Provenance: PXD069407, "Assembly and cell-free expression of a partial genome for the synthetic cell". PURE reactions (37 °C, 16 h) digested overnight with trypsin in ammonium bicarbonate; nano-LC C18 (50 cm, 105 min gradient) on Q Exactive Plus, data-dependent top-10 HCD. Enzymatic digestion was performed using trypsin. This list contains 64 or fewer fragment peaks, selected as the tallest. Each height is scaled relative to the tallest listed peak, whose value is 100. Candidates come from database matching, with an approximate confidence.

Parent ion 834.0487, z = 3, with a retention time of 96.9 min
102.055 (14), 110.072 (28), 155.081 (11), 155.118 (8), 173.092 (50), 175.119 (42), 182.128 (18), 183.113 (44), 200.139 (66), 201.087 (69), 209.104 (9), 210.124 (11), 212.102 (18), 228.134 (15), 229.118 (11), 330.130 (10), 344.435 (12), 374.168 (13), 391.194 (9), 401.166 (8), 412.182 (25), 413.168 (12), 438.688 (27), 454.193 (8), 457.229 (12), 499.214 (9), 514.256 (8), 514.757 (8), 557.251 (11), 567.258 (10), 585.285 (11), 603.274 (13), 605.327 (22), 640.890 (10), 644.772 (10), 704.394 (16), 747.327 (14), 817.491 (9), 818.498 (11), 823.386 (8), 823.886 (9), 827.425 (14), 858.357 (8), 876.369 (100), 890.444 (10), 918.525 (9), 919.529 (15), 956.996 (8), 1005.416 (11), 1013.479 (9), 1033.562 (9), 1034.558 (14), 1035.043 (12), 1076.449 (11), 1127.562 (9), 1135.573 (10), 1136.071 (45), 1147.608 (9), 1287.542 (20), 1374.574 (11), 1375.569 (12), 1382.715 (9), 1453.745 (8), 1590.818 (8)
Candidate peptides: {"AEEAGVDLVEISPNAEPPVC[+305.0682]R": "highly likely, 85%"}
PTMs: glutathionylation on C20
Chemical formula: C103H166N28O40S2
Monoisotopic mass: 2499.1258 Da
Precursor error: -0.6 ppm
Cleavages seen: 11 of 20
Measured neutral mass: 2499.124 Da
Assigned peaks: 175.119 y1+ +R, 876.369 y5+, 438.688 y5++, 1005.416 y6+ +E, 1076.449 y7+ +A, 1287.542 y9+ +PN, 1374.574 y10+ +S, 201.087 b2+ +AE, 330.130 b3+ +E, 401.166 b4+ +A, 557.251 b6+ +GV, 1013.479 b10+, 173.092 a2+, 228.134 internal AGV, 412.182 internal PNAE, 457.229 internal DLVE, 102.055 immonium E, 1375.569 y10+ M+1